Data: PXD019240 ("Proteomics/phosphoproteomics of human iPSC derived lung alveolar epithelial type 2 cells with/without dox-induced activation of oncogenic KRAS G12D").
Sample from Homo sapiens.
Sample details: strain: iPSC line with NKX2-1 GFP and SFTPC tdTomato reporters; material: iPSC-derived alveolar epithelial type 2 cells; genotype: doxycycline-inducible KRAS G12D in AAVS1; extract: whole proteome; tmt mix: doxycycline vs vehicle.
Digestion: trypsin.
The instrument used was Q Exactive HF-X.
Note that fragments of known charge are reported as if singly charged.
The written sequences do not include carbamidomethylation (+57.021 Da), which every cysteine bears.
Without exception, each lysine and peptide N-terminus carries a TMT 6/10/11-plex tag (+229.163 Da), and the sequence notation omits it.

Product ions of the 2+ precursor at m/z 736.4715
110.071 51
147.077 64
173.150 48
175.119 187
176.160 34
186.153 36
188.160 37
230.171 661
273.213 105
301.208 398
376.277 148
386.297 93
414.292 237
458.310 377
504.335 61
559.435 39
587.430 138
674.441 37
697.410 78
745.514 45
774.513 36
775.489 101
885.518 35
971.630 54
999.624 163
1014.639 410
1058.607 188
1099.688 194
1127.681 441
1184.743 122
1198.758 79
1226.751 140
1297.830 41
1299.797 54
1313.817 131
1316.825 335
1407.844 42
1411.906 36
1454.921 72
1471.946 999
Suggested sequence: KALQDLGLR
Estimated confidence: 95%
Modified residues: only the fixed ones | Error: -0.2 ppm | Intensity explained: 46% | Cleavages seen: 4 of 8 | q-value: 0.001 | Protein match: Putative hydrolase DDAH2 (DDAH2, O95865) | Position in protein: 105-113 | Taxon: Homo sapiens | Neutral mass: 1470.928 Da
Peak annotations: 175.119 [y1]; 230.171 [whole tag]; 458.310 [y4]; 559.435 [a1]; 587.430 [b1]; 885.518 [y8]; 1014.639 [b5]; 1184.743 [b7]; 1297.830 [b8]; 1471.946 [precursor]